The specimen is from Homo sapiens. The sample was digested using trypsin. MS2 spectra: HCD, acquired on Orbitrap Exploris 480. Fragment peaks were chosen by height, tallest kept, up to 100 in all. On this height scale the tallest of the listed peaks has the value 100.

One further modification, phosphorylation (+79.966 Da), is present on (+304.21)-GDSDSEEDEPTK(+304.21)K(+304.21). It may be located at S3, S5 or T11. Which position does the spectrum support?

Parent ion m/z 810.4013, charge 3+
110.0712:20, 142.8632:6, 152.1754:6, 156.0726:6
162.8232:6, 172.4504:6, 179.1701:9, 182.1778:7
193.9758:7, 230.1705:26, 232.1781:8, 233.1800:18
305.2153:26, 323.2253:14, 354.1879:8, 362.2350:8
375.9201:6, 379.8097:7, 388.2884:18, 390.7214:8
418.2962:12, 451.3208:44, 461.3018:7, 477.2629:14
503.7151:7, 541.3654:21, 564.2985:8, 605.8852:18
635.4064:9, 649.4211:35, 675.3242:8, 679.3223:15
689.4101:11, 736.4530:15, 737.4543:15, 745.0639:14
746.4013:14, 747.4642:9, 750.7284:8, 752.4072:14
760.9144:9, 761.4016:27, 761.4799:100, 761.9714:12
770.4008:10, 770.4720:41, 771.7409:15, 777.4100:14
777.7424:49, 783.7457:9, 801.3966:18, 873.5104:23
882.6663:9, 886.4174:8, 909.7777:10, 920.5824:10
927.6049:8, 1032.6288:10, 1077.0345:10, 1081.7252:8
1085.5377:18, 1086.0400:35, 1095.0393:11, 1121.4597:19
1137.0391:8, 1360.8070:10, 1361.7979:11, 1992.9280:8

Ion evidence (b3 at 564.2985 and b4 at 679.3223) fits S5, not S3. Supporting ion data: y4 2+ at 541.3654, y5 2+ at 605.8852 and y4 at 1081.7252. Fit: S5, not T11. (+304.21)-GDSDS(+79.97)EEDEPTK(+304.21)K(+304.21), modified at S5.

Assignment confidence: 0.99
Explained peaks:
y1: 451.3208
y4: 1081.7252
y4 2+: 541.3654
y5 2+: 605.8852
b1: 362.2350
b2: 477.2629
b3: 564.2985
b4: 679.3223
b8-H3PO4: 1121.4597
parent-H3PO4 3+: 777.7424
intact tag: 305.2153